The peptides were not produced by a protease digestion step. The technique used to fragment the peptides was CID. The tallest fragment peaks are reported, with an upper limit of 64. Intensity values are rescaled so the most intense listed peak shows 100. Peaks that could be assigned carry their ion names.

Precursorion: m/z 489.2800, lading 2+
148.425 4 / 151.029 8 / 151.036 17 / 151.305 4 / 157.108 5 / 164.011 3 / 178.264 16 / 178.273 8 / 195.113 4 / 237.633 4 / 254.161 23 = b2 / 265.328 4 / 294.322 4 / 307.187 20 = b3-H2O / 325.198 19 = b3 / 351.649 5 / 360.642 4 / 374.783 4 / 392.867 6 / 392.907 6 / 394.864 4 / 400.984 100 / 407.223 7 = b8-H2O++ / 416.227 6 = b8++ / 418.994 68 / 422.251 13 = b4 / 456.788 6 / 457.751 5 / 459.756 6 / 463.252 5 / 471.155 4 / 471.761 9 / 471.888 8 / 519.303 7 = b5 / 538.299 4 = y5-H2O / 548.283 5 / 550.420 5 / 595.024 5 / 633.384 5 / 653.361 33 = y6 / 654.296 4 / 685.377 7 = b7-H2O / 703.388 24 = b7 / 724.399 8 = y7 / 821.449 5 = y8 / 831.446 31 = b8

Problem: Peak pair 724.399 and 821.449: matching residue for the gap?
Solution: For a gap of 97.050, the match is proline (P), with residue mass 97.053.

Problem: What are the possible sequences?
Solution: RPAPPPSQK
Certainty: 99%
Other candidates: none

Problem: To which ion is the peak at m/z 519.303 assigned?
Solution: m/z 519.303 represents b5, namely the first 5 residues (RPAPP), charge 1+.

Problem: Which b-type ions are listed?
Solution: b2, b3, b4, b5, b7 and b8.